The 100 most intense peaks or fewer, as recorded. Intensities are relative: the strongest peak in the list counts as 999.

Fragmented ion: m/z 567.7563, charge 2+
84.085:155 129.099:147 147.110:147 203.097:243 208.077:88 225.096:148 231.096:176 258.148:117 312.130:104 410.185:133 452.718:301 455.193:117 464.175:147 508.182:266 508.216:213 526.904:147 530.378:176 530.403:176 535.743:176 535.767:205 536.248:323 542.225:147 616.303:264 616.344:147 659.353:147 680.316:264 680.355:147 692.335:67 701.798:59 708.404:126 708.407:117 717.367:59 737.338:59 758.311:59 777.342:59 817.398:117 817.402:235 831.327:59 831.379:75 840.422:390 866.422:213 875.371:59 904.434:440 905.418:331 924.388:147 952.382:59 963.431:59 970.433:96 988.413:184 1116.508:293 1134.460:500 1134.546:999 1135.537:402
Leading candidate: TESHSGM(+15.99)LEK [low, 50%]; alternatively TESHSGM(+15.99)IEK [low, 50%]
Mass alone cannot separate the I and L versions.
Observed mass: 1133.498 Da
Fragment matches (first sequence):
b2 231.096
y2-18 258.148
y8^2+ 452.718
b4 455.193
precursor-64^2+ 535.767
b5 542.225
y7 817.398
y8 904.434
b9 988.413

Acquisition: Recorded for this sample: organism: Helicobacter pylori. Digested with trypsin.